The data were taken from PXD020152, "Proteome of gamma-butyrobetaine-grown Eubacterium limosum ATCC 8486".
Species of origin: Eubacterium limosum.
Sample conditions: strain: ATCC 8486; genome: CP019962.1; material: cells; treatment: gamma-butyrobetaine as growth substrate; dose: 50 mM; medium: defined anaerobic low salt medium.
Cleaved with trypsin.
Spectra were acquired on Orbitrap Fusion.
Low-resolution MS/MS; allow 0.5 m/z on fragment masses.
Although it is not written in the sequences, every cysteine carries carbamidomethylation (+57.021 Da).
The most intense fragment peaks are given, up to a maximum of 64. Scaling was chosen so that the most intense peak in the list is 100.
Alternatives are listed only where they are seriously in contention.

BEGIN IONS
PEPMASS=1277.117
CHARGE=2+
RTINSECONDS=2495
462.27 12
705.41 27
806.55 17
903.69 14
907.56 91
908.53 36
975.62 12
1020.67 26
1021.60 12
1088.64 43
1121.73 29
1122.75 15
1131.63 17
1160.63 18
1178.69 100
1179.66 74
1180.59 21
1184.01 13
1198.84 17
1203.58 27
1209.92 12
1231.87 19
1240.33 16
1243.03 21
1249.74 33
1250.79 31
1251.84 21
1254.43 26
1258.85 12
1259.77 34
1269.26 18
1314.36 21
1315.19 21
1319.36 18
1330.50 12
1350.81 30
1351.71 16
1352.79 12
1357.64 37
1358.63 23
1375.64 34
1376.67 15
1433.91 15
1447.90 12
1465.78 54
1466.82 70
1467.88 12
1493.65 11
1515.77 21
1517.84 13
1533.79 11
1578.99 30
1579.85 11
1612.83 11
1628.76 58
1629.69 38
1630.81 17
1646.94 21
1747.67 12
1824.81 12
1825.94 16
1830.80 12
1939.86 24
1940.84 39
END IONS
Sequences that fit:
- NCILIDDMIDTAGTITTGADALMK [secure]
Elemental formula: C106H181N27O39S3
Theoretical neutral mass: 2552.2172 Da
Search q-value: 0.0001
Protein match: Ribose-phosphate pyrophosphokinase (prs, A0AAC9QT26)
Order taken from the database: N1-I5, D7-M8, G18-D20, A21-K24
Assignments:
ion	m/z
y4	462.27
y7	705.41
y8	806.55
y9	907.56
y9 isotope	908.53
b8	975.62
y10	1020.67
y10 isotope	1021.60
b9	1088.64
y11	1121.73
y11 isotope	1122.75
y12	1178.69
y12 isotope	1179.66
b10	1203.58
y13	1249.74
y13 isotope	1250.79
y14	1350.81
y14 isotope	1351.71
b12-H2O	1357.64
b12-H2O isotope	1358.63
b12	1375.64
b12 isotope	1376.67
y15	1465.78
b14-H2O	1515.77
b14	1533.79
y16	1578.99
y16 isotope	1579.85
b15-H2O	1628.76
b15-H2O isotope	1629.69
b15	1646.94
y18	1824.81
y18 isotope	1825.94
y19	1939.86